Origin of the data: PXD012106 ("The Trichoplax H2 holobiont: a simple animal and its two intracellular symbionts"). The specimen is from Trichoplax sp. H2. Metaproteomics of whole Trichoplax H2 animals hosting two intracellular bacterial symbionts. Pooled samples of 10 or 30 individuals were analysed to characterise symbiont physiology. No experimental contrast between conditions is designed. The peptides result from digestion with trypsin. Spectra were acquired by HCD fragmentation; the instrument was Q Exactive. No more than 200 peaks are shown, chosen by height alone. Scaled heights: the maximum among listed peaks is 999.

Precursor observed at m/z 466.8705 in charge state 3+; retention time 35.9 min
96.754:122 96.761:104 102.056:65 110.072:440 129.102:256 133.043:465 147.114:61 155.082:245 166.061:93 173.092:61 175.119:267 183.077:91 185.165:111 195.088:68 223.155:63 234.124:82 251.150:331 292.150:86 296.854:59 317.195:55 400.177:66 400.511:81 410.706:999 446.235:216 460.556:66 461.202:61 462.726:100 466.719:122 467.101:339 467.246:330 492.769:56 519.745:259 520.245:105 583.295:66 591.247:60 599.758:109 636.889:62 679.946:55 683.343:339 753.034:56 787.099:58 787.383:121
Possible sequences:
- EAC(cam)GGHGFHEAAR, 99%
Chemical formula: C57H83N21O19S
Precursor mass error: +0.1 ppm
Cleavages seen: 8 of 12
Protein: Acyl-coenzyme A oxidase (TRIADDRAFT_18987, B3RJW6)
Residues: 422-434
What each peak is:
102.06: a1+
110.07: immonium H
133.04: immonium C(cam)
173.09: a2+
175.12: y1+
183.08: b2-H2O+
292.15: y5++
317.20: y3+
400.18: y11+++
400.51: y11+++ isotope
446.24: y4+
462.73: y8++
519.75: y10++
520.25: y10++ isotope
583.30: y5+
591.25: y11-NH3++
599.76: y11++
787.38: y7+